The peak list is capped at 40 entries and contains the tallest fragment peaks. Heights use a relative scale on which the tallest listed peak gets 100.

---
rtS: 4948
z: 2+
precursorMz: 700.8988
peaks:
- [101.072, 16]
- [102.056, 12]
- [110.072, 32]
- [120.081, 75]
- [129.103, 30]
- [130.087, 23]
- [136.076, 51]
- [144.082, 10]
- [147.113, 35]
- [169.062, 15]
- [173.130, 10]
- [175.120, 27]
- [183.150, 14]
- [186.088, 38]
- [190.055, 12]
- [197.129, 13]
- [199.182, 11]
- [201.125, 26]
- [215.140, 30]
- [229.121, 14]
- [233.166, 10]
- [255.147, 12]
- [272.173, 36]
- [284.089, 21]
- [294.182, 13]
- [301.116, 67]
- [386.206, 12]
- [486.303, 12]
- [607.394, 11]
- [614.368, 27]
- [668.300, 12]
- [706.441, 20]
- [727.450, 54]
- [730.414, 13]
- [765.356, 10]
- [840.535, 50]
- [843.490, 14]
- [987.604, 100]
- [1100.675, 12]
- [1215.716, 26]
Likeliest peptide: GQDIFIIQTIPR
Assignment confidence: near certain
Modified residues: none
Calculated mass: 1399.7823 Da
Mass error: +0.5 ppm
Share of listed intensity explained: 64%
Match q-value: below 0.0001
From protein: Phosphoribosyl pyrophosphate synthase-associated protein 1 (PRPSAP1, Q14558)
Protein positions: 57-68
Species: Homo sapiens
Observed mass: 1399.783 Da
Residues the ladder does not order: G1-Q2, T9-I10
Ions assigned:
987.604  y8
120.081  imm F
301.116  b3
727.450  y6
840.535  y7
186.088  b2
272.173  y2
215.140  int(TI)
175.120  y1
614.368  y5
201.125  int(DI-CO)
1215.716  y10
284.089  b3-NH3
101.072  imm Q
169.062  b2-NH3
229.121  int(DI)
197.129  int(TI-H2O)
486.303  y4
255.147  y2-NH3

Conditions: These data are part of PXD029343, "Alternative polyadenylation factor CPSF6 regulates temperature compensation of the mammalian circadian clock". The biological source of the sample is Homo sapiens. Sample details: strain: U-2 OS; material: cells. The digesting enzyme was trypsin. Note that the data were acquired on Q Exactive HF with HCD fragmentation.